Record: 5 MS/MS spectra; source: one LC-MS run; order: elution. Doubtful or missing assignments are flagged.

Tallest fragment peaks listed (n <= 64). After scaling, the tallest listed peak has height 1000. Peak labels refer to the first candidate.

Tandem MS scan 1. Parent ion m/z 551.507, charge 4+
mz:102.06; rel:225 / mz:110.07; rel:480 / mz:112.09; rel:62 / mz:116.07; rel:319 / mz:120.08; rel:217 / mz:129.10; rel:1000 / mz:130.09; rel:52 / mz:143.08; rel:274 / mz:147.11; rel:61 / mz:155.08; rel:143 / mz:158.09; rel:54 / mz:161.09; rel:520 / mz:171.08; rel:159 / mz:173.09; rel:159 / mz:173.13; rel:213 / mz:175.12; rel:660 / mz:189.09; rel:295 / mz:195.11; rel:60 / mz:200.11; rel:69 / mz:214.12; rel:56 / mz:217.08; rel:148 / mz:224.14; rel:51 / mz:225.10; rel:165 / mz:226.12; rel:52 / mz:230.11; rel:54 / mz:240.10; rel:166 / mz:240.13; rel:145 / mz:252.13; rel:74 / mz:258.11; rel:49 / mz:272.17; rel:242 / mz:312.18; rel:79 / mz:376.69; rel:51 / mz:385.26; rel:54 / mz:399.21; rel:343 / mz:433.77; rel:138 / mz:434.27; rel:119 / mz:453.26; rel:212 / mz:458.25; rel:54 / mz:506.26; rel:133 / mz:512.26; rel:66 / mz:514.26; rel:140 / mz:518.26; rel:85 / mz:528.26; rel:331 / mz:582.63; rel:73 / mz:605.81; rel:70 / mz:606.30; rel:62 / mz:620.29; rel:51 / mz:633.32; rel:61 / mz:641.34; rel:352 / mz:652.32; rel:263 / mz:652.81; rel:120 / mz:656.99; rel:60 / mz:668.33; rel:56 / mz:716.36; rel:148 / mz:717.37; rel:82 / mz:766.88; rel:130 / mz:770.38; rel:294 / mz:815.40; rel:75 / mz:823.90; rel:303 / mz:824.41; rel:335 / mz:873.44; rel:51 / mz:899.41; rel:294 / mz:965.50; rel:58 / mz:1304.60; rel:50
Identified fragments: 102.06 is imm E | 110.07 is imm H | 112.09 is imm R-NH3 | 120.08 is imm F | 158.09 is y1-NH3 | 161.09 is a2 | 171.08 is b2-H2O | 175.12 is y1 | 189.09 is b2 | 200.11 is y3++ | 214.12 is internal VN | 217.08 is internal ES | 225.10 is internal SH | 258.11 is b3-H3PO4 | 312.18 is y2 | 376.69 is y6-H2O++ | 399.21 is y3 | 506.26 is internal TKFE | 514.26 is y8++ | 528.26 is y4 | 582.63 is y14+++ | 641.34 is y5 | 652.32 is y10++ | 716.36 is y11++ | 766.88 is y12++ | 770.38 is y6 | 815.40 is y13-NH3++ | 823.90 is y13++ | 824.41 is y13++ isotope | 873.44 is y14++ | 899.41 is y7
Assignment: TSS[Phospho]TVNTKFEKEELESHR as its M+1 isotope (confidence 50%) / TS[Phospho]STVNTKFEKEELESHR as its M+1 isotope (confidence 30%) / TSST[Phospho]VNTKFEKEELESHR as its M+1 isotope (confidence 10%)
The doubt is over which residue is modified.

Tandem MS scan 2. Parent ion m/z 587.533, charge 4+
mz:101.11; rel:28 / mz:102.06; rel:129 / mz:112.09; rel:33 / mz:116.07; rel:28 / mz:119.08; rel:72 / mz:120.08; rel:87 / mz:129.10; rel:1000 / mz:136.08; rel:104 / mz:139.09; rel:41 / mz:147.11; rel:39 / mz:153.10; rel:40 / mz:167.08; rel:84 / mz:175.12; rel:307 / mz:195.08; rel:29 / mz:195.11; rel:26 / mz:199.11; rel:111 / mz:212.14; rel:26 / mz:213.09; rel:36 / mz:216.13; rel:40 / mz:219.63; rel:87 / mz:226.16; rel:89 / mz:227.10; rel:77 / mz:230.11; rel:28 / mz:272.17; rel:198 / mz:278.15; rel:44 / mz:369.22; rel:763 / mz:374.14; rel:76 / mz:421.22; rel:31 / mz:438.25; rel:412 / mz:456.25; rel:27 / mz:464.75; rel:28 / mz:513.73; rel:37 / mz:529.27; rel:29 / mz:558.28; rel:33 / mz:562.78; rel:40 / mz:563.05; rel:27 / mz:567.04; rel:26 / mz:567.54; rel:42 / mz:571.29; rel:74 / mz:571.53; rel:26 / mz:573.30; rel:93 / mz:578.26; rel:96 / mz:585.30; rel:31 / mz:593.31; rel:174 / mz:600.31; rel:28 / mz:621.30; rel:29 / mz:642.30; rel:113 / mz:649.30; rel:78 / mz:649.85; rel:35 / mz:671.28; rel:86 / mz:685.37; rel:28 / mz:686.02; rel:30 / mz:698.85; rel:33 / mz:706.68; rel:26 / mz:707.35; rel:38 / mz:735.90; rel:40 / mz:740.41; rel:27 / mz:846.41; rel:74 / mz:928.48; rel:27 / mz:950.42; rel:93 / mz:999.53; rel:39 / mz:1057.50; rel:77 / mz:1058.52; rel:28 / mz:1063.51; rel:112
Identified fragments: 101.11 is a1 | 102.06 is imm E | 112.09 is imm R-NH3 | 120.08 is imm F | 175.12 is y1 | 195.11 is internal PP | 199.11 is internal PE-CO | 216.13 is internal SK | 219.63 is y4-H3PO4++ | 226.16 is b2 | 227.10 is internal PE | 272.17 is y2 | 369.22 is y3 | 374.14 is internal PEM[Oxidation] | 438.25 is y4-H3PO4 | 464.75 is y9-H3PO4++ | 513.73 is y9++ | 529.27 is y10-H3PO4++ | 562.78 is prec-H3PO4++++ | 571.29 is prec-CH4SO++++ | 571.53 is prec-CH4SO++++ isotope | 578.26 is y10++ | 585.30 is b5-CH4SO | 593.31 is y11-H3PO4++ | 642.30 is y11++ | 649.30 is b5 | 649.85 is y12-H3PO4++ | 735.90 is y14-H3PO4++ | 740.41 is y7-H3PO4 | 928.48 is y9-H3PO4 | 950.42 is b8 | 1063.51 is b9
Assignment: KPEM[Oxidation]FETAIKESTSSKS[Phospho]PPR as its M+1 isotope (confidence 90%)

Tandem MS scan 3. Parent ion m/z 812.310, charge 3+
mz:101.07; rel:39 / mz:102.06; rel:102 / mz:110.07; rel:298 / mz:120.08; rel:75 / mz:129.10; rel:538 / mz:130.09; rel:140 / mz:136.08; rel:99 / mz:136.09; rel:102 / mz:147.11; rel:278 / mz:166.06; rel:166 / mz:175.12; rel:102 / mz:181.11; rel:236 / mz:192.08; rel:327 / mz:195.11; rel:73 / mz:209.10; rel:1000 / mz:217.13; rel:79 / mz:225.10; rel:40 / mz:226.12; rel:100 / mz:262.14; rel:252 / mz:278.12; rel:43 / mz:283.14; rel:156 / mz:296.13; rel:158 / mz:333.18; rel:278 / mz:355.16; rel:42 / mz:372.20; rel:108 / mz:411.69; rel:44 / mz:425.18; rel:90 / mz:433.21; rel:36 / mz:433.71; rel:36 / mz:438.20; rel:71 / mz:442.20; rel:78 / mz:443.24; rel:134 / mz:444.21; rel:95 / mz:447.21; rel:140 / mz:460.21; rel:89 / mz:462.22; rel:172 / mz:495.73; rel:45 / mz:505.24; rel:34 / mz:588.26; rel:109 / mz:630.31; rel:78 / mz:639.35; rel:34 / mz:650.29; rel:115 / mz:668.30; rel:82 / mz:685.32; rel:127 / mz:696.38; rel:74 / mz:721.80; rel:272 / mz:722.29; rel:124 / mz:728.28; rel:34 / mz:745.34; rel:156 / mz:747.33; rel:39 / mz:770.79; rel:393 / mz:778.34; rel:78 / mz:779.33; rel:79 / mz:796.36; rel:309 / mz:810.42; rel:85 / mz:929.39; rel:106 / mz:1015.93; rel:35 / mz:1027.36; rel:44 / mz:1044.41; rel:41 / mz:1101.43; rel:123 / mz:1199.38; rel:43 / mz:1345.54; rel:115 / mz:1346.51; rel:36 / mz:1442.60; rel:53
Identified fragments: 101.07 is imm Q | 102.06 is imm E | 110.07 is imm H | 120.08 is imm F | 129.10 is y1-H2O | 130.09 is y1-NH3 | 147.11 is y1 | 181.11 is a2 | 195.11 is internal PP | 209.10 is b2 | 225.10 is internal HS | 226.12 is internal QP | 262.14 is y2 | 278.12 is b3-H2O | 296.13 is b3 | 333.18 is y3 | 425.18 is b4 | 438.20 is b8-H2O++ | 444.21 is y4-H2O | 447.21 is b8++ | 462.22 is y4 | 495.73 is b9++ | 630.31 is y6-H3PO4 | 650.29 is b6-H2O | 668.30 is b6 | 728.28 is y6 | 745.34 is y7-H3PO4 | 770.79 is y14-H3PO4++ | 778.34 is b7-H2O | 796.36 is b7 | 1027.36 is y9-H3PO4
Assignment: AHSEKDQPPFGDS[Phospho]DDS[Phospho]VEADK as its M+1 isotope (confidence 99%)

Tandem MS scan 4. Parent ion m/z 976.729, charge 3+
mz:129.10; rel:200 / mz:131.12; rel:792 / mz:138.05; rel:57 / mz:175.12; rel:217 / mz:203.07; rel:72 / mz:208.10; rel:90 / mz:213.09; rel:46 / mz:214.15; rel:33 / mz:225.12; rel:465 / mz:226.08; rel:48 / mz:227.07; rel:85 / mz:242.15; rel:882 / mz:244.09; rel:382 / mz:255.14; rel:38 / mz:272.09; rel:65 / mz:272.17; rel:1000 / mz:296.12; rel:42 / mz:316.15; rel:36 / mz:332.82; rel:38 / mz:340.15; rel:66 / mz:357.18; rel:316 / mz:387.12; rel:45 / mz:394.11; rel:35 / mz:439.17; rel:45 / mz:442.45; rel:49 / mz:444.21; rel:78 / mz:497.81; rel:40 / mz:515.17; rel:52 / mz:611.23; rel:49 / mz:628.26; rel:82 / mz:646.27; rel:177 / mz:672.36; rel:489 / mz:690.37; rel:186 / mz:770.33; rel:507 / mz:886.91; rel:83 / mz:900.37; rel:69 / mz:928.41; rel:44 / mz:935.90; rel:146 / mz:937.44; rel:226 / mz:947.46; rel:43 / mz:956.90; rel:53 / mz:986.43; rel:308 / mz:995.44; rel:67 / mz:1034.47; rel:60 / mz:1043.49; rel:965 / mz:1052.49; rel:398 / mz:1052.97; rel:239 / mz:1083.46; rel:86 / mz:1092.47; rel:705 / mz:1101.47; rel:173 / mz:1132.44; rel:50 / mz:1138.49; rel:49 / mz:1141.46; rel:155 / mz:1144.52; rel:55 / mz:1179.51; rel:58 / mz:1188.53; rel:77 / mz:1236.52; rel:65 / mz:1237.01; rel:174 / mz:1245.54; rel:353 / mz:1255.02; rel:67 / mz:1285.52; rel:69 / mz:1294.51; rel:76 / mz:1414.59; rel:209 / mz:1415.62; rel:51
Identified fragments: 175.12 is y1 | 203.07 is internal DS | 213.09 is internal DP | 214.15 is a2 | 225.12 is b2-NH3 | 242.15 is b2 | 244.09 is internal QD | 255.14 is y2-NH3 | 272.17 is y2 | 340.15 is b3-NH3 | 357.18 is b3 | 439.17 is y3 | 444.21 is b4 | 628.26 is b6-H2O | 646.27 is b6 | 672.36 is y6-H3PO4 | 770.33 is y6 | 935.90 is y17-H3PO4++ | 986.43 is y18-H3PO4++ | 1092.47 is y20-H3PO4++ | 1141.46 is y20++ | 1237.01 is y23-H3PO4++
Assignment: LQDSSDPDTGSEEEGSSRLS[Phospho]PPHS[Phospho]PR as its M+1 isotope (confidence 70%) / LQDSSDPDTGSEEEGSS[Phospho]RLSPPHS[Phospho]PR as its M+1 isotope (confidence 5%) / LQDSSDPDTGSEEEGS[Phospho]SRLSPPHS[Phospho]PR as its M+1 isotope (confidence 5%) / LQDSSDPDTGS[Phospho]EEEGSSRLSPPHS[Phospho]PR as its M+1 isotope (confidence 5%)
The doubt is over which residue is modified.

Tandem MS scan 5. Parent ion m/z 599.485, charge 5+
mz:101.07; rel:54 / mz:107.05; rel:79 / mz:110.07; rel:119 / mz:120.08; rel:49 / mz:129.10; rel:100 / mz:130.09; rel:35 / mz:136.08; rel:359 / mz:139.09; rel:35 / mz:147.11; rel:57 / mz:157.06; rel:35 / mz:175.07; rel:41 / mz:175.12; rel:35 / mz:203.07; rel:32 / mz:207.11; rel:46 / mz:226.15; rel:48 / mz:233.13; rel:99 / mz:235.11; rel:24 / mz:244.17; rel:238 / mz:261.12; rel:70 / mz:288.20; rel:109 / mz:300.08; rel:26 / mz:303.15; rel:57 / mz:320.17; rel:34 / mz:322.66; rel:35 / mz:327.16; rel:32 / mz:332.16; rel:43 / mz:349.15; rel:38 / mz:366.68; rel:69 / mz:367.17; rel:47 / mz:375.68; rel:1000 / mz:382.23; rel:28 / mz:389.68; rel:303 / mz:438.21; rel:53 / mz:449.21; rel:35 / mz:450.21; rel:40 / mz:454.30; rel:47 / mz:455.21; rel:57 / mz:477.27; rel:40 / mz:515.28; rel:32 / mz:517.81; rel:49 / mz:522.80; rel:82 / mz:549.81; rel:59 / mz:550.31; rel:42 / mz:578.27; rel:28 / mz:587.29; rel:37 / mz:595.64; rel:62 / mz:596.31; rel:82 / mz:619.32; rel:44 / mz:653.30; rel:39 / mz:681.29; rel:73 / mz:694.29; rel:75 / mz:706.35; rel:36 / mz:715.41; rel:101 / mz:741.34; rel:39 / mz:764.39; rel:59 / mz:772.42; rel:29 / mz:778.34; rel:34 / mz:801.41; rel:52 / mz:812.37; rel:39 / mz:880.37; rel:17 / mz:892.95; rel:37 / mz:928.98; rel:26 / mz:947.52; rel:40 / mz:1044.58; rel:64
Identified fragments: 101.07 is imm Q | 110.07 is imm H | 129.10 is y1-H2O | 130.09 is y1-NH3 | 136.08 is imm Y | 147.11 is y1 | 226.15 is y2-H2O | 244.17 is y2 | 303.15 is b2-NH3 | 320.17 is b2 | 332.16 is internal PYA | 382.23 is y7++ | 389.68 is b6-H3PO4++ | 438.21 is b7-H3PO4++ | 449.21 is b3 | 454.30 is y4 | 522.80 is y10++ | 578.27 is internal PSHQQ | 595.64 is y16+++ | 619.32 is y17+++ | 653.30 is internal PYAPSH | 681.29 is b5-H3PO4 | 741.34 is internal PSHQQY | 892.95 is y16++ | 1044.58 is y10
Assignment: YREYS[Phospho]PPYAPSHQQYPPSHATPLPK as its M+2 isotope (confidence 95%)

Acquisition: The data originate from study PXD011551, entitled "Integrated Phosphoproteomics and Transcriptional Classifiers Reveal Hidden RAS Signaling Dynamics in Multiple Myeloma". Sample: Homo sapiens. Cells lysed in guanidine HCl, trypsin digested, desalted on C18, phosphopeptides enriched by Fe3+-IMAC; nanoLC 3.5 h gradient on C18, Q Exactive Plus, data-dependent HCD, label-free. Experimental condition: health: multiple myeloma; strain: AMO-1; extract: phosphopeptide enrichment (Fe3+-IMAC). For digestion, trypsin was used. These are HCD spectra acquired on Q Exactive Plus.